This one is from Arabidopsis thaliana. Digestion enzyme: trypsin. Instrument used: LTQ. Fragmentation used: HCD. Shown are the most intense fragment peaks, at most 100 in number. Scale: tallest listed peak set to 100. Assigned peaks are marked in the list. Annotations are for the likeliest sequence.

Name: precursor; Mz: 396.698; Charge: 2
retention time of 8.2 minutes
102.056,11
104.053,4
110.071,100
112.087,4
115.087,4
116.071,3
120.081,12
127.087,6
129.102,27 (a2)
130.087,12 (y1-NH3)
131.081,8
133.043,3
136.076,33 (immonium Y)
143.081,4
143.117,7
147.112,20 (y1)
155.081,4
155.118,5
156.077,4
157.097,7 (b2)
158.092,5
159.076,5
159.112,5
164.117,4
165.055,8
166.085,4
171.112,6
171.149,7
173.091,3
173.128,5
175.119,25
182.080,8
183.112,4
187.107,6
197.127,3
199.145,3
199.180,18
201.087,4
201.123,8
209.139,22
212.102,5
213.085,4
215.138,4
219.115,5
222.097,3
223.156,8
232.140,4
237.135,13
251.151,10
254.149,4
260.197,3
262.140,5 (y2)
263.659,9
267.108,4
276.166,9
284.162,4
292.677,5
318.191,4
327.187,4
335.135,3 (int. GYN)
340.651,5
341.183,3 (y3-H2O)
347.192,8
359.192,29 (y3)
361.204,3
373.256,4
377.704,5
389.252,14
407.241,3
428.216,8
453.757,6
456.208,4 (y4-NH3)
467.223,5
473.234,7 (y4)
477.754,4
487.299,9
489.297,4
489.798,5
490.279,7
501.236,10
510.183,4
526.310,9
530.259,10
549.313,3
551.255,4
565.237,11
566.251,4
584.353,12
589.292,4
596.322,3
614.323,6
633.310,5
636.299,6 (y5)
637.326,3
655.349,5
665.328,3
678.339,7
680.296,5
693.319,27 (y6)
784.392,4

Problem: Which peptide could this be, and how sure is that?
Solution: VGYNPDK (prob. 99%)

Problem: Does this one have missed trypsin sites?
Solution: It has none.